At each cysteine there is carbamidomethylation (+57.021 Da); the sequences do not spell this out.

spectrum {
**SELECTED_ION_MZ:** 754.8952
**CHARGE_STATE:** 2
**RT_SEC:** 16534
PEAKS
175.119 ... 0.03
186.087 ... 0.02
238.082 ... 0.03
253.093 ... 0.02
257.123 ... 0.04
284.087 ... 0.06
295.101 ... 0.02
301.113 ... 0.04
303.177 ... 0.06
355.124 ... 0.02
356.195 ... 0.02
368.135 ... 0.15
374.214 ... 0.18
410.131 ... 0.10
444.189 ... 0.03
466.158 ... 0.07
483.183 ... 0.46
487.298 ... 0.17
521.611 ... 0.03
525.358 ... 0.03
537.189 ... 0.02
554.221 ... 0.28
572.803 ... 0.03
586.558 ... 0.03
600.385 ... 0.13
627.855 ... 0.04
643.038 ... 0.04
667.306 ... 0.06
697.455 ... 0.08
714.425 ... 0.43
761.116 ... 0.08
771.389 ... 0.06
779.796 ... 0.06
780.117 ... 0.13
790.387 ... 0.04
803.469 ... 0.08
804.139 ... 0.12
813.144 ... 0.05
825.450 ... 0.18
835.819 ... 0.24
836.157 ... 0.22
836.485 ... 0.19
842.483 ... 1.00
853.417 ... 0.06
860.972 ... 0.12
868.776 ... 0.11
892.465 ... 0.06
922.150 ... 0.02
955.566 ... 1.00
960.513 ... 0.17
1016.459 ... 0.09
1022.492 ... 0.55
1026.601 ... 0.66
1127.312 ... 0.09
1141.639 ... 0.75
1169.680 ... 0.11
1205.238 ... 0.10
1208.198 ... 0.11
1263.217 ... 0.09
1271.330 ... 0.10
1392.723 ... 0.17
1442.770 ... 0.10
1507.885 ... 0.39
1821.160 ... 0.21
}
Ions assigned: y1 175.119, GQ internal 186.087, AGQ internal 257.123, GQD internal 301.113, y2 303.177, LQN internal 356.195, y3 374.214, b5-NH3 466.158, b5 483.183, y4 487.298, b6-NH3 537.189, b6 554.221, y5 600.385, b7 667.306, y6 714.425, y7-NH3 825.450, y7 842.483, y8 955.566, b10 1022.492, y9 1026.601, y10 1141.639
Putative IDs:
1. (-17.03)-QAGQDALQNLLAQR - 99%
Modifications: cyclisation to pyroglutamate on the N-terminus; Molecular formula: C63H105N21O22; Matched intensity: 60%; Bond coverage: 10 of 13; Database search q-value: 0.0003

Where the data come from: Taxon: Physcomitrium patens. The digesting enzyme was trypsin. Mass spectrometer used: LTQ Orbitrap Velos.